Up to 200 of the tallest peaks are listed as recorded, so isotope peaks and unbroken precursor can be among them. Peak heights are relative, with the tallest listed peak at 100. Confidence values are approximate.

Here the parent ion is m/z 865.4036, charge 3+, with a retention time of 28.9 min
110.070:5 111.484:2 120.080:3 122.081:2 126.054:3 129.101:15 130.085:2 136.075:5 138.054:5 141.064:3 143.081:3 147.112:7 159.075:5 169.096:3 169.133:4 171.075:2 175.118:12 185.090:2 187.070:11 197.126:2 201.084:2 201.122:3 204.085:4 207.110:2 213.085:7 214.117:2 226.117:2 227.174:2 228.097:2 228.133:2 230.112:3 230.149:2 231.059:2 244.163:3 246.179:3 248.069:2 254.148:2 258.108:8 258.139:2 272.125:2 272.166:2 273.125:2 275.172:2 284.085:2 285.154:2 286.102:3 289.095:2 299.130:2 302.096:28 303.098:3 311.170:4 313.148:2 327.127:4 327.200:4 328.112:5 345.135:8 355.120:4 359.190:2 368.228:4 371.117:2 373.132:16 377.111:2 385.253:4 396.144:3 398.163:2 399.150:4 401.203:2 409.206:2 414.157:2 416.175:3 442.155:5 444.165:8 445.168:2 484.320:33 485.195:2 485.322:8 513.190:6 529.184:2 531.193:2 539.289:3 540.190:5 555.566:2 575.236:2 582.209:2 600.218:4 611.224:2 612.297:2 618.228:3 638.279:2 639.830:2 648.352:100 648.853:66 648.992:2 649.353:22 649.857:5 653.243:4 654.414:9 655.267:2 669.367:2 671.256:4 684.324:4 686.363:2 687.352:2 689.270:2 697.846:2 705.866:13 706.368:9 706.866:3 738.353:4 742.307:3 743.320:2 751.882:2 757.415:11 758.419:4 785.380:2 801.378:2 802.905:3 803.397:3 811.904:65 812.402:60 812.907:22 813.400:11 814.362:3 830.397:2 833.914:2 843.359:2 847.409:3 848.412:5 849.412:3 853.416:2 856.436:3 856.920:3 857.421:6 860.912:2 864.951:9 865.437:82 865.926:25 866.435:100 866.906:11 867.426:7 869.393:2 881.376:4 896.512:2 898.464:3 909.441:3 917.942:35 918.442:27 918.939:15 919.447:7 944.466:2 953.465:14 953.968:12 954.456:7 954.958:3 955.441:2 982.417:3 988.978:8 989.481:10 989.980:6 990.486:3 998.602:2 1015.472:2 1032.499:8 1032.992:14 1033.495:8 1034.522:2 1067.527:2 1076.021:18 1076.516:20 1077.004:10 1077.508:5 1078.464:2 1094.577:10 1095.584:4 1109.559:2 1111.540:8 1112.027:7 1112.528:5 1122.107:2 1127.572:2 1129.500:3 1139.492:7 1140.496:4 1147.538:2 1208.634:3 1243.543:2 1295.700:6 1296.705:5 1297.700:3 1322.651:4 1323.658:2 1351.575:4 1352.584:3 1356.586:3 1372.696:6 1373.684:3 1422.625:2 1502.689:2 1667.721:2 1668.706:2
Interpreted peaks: int AA (143.081), a2 (159.075), int AP (169.096), int VP-CO (169.133), y1 (175.118), int PD-CO (185.090), b2 (187.070), int VP (197.126), int PD (213.085), int AAS (230.112), int DD (231.059), int DAA (258.108), int GDV (272.125), b3-H2O (284.085), b3 (302.096), b3 M+1 (303.098), int DPD (328.112), a4 (345.135), b4-H2O (355.120), y3-NH3 (368.228), b4 (373.132), y3 (385.253), a5 (416.175), b5 (444.165), b5 M+1 (445.168), y4 (484.320), y4 M+1 (485.322), b6-H2O (513.190), int PGRLD (539.289), int PDPDD (540.190), b7-H2O (600.218), b7 (618.228), y12++ (648.352), y12++ M+1 (648.853), y12++ M+2 (649.353), y12++ M+3 (649.857), b8-H2O (671.256), b8 (689.270), y13++ (705.866), y13++ M+1 (706.368), y13++ M+2 (706.866), y7 (757.415), y7 M+1 (758.419), y15-H2O++ (802.905), y15-NH3++ (803.397), y15++ (811.904), y15++ M+1 (812.402), y15++ M+2 (812.907), y16-NH3++ (860.912), y17++ (917.942), y17++ M+1 (918.442), y17++ M+2 (918.939), y17++ M+3 (919.447), y18++ (953.465), y18++ M+1 (953.968), y19++ (988.978), y19++ M+1 (989.481), y19++ M+2 (989.980), y19++ M+3 (990.486), y20++ (1032.499), y20++ M+1 (1032.992), y20++ M+2 (1033.495), y21++ (1076.021), y21++ M+1 (1076.516), y22++ (1111.540), y12 (1295.700), y12 M+1 (1296.705), y12 M+2 (1297.700)
Plausible peptides: {"ADDAASSAAPDPDDPGRLDTGDVPIR": "firm"}
Neutral mass: 2593.189 Da
Order not shown by the fragments: A1-D2, P10-D11, P12-D13, P15-D19, T20-D22, P24-I25

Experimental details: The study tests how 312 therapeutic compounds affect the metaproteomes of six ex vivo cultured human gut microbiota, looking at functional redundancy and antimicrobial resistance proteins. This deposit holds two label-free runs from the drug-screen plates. Digestion of the proteins employed trypsin. Mass spectrometer Orbitrap Exploris 480, fragmentation HCD.